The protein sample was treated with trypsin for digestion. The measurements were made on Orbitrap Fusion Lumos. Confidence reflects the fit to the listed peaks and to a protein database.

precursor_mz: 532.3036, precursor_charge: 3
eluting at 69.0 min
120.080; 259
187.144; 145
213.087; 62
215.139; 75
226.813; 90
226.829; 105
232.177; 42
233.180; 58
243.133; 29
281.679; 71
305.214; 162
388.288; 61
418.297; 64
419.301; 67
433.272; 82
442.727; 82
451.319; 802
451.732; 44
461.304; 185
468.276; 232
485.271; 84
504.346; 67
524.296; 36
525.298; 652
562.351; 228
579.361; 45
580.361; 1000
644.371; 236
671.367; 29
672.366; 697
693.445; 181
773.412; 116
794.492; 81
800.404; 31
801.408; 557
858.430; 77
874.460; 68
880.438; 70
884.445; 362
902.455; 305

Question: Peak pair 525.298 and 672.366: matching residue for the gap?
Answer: Gap: 147.068 | Match: phenylalanine (F) | Residue mass: 147.068

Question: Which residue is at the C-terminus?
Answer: Lysine, written K.

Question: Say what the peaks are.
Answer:
| m/z | ion |
|---|---|
| 120.080 | immonium F |
| 187.144 | int TL-CO |
| 215.139 | int TL |
| 243.133 | int LE |
| 281.679 | y_2-H2O^2+ |
| 305.214 | cleaved tag |
| 451.319 | y_1 |
| 468.276 | b_1 |
| 525.298 | b_2 |
| 562.351 | y_2-H2O |
| 580.361 | y_2 |
| 644.371 | a_3 |
| 672.366 | b_3 |
| 693.445 | y_3 |
| 773.412 | a_4 |
| 794.492 | y_4 |
| 801.408 | b_4 |
| 874.460 | a_5 |
| 884.445 | b_5-H2O |
| 902.455 | b_5 |

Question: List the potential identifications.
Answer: (tmtpro)-YGFETLEK(tmtpro), 0.99

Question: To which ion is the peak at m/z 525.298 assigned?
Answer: For m/z 525.298, the assignment is b_2: the first 2 residues (YG), charge 1+.

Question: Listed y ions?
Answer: y1, y2, y3 and y4.

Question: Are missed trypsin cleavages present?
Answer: None.

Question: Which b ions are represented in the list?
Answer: b1, b2, b3, b4 and b5.